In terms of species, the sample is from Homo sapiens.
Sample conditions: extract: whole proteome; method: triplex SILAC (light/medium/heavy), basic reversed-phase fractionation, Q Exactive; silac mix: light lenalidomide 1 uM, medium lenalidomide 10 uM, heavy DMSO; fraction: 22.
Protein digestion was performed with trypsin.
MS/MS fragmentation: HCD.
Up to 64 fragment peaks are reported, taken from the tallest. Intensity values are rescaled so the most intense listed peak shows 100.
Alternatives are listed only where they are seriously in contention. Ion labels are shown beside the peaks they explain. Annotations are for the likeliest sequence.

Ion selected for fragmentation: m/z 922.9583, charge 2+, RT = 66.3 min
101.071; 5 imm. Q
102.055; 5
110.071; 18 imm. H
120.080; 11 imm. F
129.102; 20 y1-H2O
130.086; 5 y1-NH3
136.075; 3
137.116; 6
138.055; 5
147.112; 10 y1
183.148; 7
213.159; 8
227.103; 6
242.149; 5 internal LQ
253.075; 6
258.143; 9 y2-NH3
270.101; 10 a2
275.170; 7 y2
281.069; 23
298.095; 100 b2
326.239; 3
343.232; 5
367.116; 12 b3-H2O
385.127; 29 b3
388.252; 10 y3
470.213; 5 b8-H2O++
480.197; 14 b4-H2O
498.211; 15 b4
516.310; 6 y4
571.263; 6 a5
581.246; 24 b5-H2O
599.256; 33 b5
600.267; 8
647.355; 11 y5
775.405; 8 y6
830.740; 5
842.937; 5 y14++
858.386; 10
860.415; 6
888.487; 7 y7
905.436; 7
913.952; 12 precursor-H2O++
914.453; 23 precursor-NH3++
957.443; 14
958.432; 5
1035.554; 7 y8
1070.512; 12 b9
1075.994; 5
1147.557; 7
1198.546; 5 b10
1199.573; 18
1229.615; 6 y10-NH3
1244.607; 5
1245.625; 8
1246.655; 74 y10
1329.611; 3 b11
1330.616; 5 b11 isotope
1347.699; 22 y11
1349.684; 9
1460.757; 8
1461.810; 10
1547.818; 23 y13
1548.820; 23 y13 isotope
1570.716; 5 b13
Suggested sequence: C[+57.0215]HSLTPNFLQMQLQK
Confidence: high
Mods: carbamidomethylation on C1 | Mass error: -2.9 ppm | Share of listed intensity explained: 75% | Protein match: Kelch-like ECH-associated protein 1 (KEAP1, Q14145) | Neutral mass: 1843.902 Da | Residues the ladder does not order: P6-N7